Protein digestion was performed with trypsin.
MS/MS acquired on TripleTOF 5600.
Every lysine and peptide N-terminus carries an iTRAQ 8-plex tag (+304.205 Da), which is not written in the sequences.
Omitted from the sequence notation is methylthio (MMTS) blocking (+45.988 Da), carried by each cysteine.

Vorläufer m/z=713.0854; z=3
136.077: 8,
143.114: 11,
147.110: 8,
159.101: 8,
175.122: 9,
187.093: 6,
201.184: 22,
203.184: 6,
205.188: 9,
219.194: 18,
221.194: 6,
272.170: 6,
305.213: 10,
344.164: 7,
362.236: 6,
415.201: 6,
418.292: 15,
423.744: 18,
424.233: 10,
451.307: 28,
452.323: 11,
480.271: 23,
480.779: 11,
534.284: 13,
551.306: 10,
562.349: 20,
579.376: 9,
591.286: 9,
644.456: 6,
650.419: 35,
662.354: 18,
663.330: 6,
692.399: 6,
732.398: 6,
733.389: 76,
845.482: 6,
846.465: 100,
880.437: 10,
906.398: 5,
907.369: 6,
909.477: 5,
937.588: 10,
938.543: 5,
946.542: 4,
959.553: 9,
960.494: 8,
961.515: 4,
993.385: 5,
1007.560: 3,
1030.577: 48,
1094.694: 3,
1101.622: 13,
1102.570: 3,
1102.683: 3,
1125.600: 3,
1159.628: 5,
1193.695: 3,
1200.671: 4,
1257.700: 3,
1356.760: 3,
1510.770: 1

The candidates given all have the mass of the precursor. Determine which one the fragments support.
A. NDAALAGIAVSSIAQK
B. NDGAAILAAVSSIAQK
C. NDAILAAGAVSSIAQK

Choose B, NDGAAILAAVSSIAQK. b and y ion matches: 6 for A, 10 for B and 6 for C.

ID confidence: confident, 99%
Assigned peaks: 305.213 intact tag, 534.284 b2, 562.349 y2-NH3, 579.376 y2, 650.419 y3, 662.354 b4, 733.389 b5, 846.465 b6, 959.553 b7, 1030.577 b8, 1101.622 b9, 1200.671 b10, 1356.760 b12-H2O